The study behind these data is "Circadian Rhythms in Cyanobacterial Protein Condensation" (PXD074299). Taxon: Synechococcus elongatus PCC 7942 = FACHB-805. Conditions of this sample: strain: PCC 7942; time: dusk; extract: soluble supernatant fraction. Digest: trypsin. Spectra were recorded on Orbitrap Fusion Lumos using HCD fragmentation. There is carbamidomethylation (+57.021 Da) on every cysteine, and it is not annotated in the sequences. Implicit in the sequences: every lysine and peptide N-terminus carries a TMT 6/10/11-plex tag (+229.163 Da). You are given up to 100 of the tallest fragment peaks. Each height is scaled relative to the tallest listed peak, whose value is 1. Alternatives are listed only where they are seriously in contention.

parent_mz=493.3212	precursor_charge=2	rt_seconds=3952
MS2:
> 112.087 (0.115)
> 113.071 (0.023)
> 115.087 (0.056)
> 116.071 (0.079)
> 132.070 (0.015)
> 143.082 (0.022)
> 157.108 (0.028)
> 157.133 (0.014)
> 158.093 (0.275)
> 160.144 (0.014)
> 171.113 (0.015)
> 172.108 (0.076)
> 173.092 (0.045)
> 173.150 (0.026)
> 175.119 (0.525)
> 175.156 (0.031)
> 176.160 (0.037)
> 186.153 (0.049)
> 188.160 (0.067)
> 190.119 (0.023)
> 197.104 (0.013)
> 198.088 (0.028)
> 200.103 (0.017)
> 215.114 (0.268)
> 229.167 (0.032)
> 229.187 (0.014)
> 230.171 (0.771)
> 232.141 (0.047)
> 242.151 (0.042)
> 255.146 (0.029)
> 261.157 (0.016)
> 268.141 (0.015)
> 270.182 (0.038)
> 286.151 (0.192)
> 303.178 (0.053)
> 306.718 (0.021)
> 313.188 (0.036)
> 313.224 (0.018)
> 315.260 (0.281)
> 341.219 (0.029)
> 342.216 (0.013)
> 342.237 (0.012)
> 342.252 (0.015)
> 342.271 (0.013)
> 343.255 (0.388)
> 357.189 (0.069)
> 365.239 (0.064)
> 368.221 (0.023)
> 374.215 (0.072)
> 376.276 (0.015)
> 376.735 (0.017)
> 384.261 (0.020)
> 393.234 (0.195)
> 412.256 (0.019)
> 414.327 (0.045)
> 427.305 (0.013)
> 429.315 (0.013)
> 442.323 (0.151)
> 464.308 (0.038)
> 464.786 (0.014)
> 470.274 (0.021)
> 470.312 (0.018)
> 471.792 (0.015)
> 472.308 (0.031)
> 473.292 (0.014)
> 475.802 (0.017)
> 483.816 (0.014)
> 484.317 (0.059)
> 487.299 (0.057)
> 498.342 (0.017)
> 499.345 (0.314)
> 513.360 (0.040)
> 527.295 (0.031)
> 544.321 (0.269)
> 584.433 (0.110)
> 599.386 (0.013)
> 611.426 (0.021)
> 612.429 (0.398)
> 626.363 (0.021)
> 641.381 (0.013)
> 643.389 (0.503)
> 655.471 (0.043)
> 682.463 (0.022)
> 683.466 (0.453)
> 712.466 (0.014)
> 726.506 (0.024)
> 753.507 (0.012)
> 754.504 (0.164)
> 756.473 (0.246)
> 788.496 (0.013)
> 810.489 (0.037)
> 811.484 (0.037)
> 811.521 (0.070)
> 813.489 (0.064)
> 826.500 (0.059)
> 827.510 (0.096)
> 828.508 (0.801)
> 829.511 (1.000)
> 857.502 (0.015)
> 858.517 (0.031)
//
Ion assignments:
m/z 112.09: imm. R-NH3
m/z 115.09: internal AA-CO
m/z 143.08: internal AA
m/z 157.11: y1-H2O
m/z 158.09: y1-NH3
m/z 171.11: internal GL
m/z 175.12: y1
m/z 200.10: internal AAG
m/z 215.11: y2-NH3
m/z 230.17: cleaved tag
m/z 232.14: y2
m/z 242.15: internal GLA
m/z 270.18: internal VGL
m/z 286.15: y3-NH3
m/z 303.18: y3
m/z 313.19: internal GLAA
m/z 315.26: a1
m/z 341.22: internal VGLA
m/z 343.26: b1
m/z 357.19: y4-NH3
m/z 374.22: y4
m/z 414.33: a2
m/z 442.32: b2
m/z 470.27: y5-NH3
m/z 484.32: precursor-H2O^2+
m/z 487.30: y5
m/z 499.35: b3
m/z 527.30: y6-NH3
m/z 544.32: y6
m/z 584.43: a4
m/z 612.43: b4
m/z 626.36: y7-NH3
m/z 643.39: y7
m/z 655.47: a5
m/z 683.47: b5
m/z 726.51: a6
m/z 754.50: b6
m/z 811.52: b7
Match: LVGLAAGR
How sure: confident, 99%
Elemental formula: C41[13C]4H81N12[15N]O11
Theoretical neutral mass: 984.6283 Da
Precursor mass error: -0.5 ppm
Bond coverage: 7 of 7
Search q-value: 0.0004
From protein: 1-deoxy-D-xylulose 5-phosphate reductoisomerase (dxr, Q31N26)
Position in protein: 30-37
Precursor neutral mass: 984.628 Da